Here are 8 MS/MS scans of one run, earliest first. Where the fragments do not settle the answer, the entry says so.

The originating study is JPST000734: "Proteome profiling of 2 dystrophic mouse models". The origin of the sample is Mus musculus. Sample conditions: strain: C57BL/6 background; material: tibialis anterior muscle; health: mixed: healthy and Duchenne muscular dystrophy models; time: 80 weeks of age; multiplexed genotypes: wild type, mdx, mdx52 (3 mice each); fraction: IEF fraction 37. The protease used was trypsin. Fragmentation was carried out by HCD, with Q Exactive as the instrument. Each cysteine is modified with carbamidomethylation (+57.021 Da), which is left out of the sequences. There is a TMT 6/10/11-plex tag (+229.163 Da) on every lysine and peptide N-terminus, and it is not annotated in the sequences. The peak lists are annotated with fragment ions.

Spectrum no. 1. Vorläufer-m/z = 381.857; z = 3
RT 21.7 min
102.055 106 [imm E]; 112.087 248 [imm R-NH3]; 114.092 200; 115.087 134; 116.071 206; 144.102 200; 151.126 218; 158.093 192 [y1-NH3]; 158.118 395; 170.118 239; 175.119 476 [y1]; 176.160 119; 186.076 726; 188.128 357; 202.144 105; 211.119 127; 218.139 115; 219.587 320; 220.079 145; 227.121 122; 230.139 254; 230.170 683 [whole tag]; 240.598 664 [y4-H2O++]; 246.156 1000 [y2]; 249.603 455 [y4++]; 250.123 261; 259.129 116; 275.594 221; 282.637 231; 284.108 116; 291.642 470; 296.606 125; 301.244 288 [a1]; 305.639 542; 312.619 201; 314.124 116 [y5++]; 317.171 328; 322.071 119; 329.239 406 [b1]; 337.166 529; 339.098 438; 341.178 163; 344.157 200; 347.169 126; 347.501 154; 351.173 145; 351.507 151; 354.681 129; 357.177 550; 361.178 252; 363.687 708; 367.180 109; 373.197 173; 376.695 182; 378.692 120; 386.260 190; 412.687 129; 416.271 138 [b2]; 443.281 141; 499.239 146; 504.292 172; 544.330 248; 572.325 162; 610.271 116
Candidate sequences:
#1 VSTEVDAR with a calcium ion in place of two protons (+37.947 Da); the site is not settled - 90%

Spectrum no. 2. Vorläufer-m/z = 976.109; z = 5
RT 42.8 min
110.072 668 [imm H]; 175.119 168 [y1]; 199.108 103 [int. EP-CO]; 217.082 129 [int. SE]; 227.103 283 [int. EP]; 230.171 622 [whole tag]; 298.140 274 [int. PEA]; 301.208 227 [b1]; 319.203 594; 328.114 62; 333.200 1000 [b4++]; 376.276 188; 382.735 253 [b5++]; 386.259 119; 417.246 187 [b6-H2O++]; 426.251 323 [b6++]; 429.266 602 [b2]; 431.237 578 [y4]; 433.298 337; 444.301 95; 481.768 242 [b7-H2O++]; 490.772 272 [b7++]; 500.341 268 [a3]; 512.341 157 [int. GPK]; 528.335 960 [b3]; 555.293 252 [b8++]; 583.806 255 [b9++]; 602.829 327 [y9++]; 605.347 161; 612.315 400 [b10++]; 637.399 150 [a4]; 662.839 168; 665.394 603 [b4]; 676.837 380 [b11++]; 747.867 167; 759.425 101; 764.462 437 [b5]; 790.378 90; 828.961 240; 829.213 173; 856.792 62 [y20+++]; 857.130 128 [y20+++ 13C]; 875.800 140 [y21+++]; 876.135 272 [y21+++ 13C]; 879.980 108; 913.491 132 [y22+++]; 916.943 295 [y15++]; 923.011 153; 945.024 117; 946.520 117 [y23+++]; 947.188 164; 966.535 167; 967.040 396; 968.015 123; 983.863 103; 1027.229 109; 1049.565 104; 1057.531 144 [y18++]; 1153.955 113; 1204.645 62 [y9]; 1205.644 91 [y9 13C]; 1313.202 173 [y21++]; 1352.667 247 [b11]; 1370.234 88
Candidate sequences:
#1 AQVHVSEEGGEPEAM(+15.99)LQVLGPKPALPEGTEDTAKEDAANR with an M+2 precursor - 80%
#2 AQVHVSEEGGEP(+15.99)EAMLQVLGPKPALPEGTEDTAKEDAANR with an M+2 precursor - 10%
#3 AQVHVSEEGGEPEAM(+15.99)LQ(+0.98)VLGPKPALPEGTEDTAKEDAANR with an M+1 precursor - 5%

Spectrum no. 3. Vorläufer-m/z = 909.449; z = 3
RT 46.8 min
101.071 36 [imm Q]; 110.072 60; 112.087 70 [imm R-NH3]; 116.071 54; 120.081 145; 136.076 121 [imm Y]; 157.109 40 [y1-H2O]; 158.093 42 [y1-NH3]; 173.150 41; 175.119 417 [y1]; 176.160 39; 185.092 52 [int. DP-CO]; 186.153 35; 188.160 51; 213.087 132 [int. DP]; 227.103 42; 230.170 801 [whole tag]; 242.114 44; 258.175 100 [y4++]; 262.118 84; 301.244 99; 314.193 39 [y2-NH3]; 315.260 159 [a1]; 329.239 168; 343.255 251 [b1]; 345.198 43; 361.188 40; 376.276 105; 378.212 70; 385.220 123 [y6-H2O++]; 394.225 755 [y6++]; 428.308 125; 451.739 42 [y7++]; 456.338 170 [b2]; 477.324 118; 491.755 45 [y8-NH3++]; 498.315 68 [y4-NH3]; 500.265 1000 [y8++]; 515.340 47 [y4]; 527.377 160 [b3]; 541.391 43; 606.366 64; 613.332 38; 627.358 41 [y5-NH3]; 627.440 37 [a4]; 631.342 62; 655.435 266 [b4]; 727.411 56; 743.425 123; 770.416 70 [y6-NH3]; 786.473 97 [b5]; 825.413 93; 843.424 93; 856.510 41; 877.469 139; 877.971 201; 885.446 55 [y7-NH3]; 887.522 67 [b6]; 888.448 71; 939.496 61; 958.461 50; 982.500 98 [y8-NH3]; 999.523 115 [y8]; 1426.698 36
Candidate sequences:
#1 ILAQMTGTEYM(+15.99)QDPDE(+14.02)EALRR - 80%
#2 ILAQMTGTEYM(+15.99)QDPDEE(+14.02)ALRR - 10%
The peaks do not settle the modification site.

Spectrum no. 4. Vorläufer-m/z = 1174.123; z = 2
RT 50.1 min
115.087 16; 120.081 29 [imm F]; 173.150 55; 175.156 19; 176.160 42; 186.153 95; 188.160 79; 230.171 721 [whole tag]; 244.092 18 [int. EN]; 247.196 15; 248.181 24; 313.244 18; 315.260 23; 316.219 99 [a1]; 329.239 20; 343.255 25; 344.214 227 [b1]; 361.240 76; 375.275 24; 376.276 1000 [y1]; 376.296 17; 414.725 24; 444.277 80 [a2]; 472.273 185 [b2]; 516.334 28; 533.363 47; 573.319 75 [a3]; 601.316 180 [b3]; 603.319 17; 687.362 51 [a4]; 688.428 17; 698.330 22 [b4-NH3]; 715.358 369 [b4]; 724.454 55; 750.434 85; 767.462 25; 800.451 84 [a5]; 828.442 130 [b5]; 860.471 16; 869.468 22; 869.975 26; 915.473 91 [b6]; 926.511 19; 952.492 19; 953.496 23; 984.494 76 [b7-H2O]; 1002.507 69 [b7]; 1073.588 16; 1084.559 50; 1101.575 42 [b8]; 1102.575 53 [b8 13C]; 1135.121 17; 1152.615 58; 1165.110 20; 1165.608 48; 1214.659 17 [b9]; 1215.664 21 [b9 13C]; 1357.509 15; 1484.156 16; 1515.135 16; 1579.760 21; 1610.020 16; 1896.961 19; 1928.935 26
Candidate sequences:
#1 NQENISSVLYSDSFRK with an M+2 precursor - 90%

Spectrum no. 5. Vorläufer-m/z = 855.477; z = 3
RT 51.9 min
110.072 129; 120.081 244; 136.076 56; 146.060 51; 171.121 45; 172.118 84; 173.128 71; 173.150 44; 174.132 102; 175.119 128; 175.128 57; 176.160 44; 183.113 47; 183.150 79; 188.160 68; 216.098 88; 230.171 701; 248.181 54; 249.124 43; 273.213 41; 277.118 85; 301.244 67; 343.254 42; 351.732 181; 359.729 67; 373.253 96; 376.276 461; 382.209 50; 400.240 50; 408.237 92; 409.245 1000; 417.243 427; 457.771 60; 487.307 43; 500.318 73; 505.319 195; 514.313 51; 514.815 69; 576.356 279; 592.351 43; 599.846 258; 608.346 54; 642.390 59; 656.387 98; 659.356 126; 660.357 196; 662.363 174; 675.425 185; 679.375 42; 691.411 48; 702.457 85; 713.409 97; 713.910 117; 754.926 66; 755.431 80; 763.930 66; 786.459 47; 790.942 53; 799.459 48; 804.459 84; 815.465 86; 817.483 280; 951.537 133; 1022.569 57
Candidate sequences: unknown

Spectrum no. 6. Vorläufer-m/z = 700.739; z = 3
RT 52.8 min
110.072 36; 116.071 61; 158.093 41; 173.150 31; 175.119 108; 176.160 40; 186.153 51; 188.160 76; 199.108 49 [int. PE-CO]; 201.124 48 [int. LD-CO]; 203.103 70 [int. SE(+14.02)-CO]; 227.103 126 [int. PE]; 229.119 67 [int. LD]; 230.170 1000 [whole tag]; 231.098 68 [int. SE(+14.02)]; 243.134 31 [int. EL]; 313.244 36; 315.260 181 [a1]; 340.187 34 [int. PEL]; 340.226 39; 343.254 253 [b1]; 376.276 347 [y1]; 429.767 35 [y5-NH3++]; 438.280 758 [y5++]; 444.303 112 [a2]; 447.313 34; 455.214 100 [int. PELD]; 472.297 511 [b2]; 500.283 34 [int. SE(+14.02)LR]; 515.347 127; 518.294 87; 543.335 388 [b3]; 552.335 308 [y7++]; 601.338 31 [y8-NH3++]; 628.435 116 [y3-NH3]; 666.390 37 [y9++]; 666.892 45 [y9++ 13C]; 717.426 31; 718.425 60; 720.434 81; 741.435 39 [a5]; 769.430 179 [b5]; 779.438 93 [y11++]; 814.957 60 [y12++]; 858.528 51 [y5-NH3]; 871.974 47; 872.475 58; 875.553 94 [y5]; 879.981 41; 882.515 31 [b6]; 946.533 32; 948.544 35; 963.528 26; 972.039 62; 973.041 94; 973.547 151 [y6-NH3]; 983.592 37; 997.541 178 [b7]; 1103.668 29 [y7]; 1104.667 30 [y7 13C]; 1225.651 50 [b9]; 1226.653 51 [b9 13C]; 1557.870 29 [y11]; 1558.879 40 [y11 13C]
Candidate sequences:
#1 LEAPELDLDSE(+14.02)LRK - 85%

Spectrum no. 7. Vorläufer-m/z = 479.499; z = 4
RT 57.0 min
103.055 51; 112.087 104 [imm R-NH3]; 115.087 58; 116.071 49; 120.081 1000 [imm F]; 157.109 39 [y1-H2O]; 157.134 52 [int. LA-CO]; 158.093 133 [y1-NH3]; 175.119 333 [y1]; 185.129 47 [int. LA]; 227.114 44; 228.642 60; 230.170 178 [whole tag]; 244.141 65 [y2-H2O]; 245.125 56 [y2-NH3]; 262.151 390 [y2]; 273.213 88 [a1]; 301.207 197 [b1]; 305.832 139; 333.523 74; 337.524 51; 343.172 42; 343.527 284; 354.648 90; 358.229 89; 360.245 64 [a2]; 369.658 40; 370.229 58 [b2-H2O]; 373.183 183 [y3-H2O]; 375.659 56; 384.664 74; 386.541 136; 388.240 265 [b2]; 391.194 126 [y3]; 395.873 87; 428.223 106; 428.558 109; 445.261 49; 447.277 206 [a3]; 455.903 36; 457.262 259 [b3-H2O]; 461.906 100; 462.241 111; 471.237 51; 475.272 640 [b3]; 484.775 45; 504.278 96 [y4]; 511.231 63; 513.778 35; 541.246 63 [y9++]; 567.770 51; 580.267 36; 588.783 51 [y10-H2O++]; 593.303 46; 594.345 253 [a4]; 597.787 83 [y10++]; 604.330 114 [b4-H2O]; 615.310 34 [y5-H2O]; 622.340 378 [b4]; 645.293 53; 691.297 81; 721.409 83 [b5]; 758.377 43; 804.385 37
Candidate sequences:
#1 ASSFVLALEPELESR, carrying a calcium ion in place of two protons (+37.947 Da) at an undetermined site - 90%

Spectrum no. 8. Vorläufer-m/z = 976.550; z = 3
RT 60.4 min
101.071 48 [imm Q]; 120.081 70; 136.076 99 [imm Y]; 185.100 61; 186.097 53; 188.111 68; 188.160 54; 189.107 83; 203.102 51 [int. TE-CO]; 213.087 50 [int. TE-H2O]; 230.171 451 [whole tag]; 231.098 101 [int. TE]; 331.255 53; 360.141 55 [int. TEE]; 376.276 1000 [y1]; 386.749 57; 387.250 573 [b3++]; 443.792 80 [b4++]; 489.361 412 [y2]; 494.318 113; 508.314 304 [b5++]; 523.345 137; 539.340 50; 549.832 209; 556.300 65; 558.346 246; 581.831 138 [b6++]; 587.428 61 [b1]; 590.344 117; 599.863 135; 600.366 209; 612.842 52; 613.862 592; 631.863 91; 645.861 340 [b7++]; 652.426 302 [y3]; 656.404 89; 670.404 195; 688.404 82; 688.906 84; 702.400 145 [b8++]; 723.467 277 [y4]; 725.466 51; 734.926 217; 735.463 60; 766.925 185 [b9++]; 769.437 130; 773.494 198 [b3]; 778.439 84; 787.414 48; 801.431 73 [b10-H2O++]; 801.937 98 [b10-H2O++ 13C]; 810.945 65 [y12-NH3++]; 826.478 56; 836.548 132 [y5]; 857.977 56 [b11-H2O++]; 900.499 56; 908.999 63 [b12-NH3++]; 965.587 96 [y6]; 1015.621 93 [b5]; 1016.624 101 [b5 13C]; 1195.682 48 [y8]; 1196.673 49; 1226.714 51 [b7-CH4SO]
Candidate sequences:
#1 KADLEM(+15.99)QIESLTEELAYLK - 99%